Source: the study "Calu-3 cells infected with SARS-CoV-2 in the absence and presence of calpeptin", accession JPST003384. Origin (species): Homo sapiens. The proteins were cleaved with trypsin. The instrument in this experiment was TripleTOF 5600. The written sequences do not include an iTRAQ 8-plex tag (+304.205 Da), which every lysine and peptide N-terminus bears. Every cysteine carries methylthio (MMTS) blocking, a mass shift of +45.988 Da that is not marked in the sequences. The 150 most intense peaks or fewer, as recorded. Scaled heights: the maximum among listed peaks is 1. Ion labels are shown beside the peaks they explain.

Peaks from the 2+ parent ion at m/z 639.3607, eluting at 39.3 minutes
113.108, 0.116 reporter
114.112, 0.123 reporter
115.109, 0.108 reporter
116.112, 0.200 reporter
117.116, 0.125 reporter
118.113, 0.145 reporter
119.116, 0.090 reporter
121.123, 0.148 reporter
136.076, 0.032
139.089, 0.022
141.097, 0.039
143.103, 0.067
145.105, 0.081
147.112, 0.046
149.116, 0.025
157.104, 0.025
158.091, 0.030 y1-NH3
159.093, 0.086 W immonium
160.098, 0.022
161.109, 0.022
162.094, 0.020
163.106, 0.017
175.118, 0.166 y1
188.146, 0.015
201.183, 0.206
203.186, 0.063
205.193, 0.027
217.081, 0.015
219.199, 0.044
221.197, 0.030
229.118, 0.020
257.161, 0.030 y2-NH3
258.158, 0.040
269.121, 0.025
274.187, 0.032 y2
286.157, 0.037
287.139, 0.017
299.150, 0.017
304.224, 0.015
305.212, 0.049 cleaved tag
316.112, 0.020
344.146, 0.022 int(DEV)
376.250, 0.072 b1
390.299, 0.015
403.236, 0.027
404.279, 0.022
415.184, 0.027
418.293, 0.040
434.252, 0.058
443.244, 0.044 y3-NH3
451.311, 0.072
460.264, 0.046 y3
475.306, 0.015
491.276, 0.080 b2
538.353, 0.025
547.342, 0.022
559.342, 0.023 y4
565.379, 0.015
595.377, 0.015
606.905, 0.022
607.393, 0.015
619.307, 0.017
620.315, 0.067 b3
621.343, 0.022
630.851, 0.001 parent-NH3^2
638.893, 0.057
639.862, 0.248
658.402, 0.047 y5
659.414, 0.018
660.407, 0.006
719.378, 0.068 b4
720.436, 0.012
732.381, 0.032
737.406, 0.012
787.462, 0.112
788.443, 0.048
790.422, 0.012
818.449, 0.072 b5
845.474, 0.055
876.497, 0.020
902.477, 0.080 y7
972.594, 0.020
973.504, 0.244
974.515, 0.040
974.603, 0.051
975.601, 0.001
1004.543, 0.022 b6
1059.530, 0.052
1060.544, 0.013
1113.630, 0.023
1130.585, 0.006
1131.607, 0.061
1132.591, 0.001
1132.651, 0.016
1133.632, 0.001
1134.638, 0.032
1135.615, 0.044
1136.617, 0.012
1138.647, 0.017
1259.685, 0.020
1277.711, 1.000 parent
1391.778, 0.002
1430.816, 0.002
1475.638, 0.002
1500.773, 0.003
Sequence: ADEVVWVR
ID confidence: 99%
Competing matches: -
Modifications: only the fixed ones; Precursor error: -1.1 ppm; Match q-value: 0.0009; Taxon: Homo sapiens